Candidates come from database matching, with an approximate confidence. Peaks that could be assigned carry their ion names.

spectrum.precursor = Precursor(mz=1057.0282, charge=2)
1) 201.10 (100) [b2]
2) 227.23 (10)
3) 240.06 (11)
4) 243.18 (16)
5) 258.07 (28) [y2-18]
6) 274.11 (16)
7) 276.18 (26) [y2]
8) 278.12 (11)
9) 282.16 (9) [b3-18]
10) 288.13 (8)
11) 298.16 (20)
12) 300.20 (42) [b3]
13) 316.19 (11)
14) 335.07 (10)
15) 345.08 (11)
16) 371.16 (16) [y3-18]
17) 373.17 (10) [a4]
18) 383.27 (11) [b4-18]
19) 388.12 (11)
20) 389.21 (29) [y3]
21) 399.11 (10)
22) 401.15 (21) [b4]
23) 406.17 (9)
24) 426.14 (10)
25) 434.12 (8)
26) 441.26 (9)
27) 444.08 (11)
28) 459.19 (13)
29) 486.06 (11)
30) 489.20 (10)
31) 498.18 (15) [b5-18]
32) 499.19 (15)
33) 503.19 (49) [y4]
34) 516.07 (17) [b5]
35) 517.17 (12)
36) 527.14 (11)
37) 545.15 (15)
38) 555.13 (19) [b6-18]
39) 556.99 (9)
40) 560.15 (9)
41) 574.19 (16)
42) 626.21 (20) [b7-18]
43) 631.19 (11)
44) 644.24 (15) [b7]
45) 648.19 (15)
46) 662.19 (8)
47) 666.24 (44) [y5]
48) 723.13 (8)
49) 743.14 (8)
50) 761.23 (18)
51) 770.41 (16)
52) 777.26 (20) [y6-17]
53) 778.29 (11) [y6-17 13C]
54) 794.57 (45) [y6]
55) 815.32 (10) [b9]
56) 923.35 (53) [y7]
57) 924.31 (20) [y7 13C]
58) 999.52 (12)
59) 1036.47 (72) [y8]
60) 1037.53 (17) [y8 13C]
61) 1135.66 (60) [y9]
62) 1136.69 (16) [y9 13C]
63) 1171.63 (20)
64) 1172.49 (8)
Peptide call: SLVTDGANGYVIEQYNIEK
ID confidence: high, 99%
Mods: none; Elemental formula: C93H145N23O33; Precursor error: +2.0 ppm; Cleavages seen: 14 of 18; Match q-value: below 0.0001; Neutral mass: 2112.042 Da; Residues the ladder does not order: S1-L2, G6-A7, N8-G9, E18-K19

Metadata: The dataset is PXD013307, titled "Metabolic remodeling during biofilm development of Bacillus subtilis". Taxonomy: Bacillus subtilis subsp. subtilis NCIB 3610 = ATCC 6051 = DSM 10. Cleavage enzyme: trypsin. The fragmentation method was HCD. Fragments were measured at unit resolution, so match them within 0.5 m/z.